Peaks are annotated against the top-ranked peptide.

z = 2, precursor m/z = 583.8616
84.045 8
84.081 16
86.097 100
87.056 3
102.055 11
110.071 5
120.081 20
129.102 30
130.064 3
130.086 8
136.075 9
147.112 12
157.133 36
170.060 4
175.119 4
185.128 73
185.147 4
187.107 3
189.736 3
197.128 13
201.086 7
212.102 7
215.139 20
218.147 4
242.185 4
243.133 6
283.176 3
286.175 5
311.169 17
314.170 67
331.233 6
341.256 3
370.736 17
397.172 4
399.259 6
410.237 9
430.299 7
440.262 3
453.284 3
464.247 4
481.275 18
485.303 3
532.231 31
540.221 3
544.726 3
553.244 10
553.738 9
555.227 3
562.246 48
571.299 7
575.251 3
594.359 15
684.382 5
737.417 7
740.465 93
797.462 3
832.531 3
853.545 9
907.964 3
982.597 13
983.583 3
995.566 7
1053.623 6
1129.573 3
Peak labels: E-H2O immonium at 84.05 | K-NH3 immonium at 84.08 | L/I immonium at 86.10 | N immonium at 87.06 | E immonium at 102.06 | y1-H2O at 129.10 | y1-NH3 at 130.09 | y1 at 147.11 | a2 at 157.13 | b2 at 185.13 | int(AE) at 201.09 | int(PN) at 212.10 | y2-H2O at 242.19 | a3 at 286.18 | int(PNV) at 311.17 | b3 at 314.17 | y3 at 331.23 | y7^2+ at 370.74 | int(PNVV) at 410.24 | y4 at 430.30 | int(PNVVA) at 481.28 | int(PNVVAI) at 594.36 | b7 at 737.42 | y7 at 740.47 | y8 at 853.55 | y9 at 982.60 | y10 at 1053.62
ID: LAEIPNVVAIK, very strong, 99%
PTMs: none
Calculated monoisotopic mass: 1165.7071 Da
Error: +1.4 ppm
Explained intensity: 69%
Cleavages seen: 7 of 10
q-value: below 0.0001
Neutral mass: 1165.709 Da
Residues the ladder does not order: P5-V7, A9-I10
Apparently also in the isolation window: ELGDIKVPTLIMHGVK [z=3] - b2 at 243.13 | y4 at 440.26 | y5 at 571.30 | y6 at 684.38 | y7 at 797.46 | y9 at 995.57

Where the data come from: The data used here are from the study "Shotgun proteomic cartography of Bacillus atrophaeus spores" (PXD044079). Taxonomy: Bacillus atrophaeus ATCC 9372. Recorded for this sample: strain: ATCC 9372; material: spores; extract: SDS-PAGE single band, trypsin digest. Protease used: trypsin. Spectra from Q Exactive HF.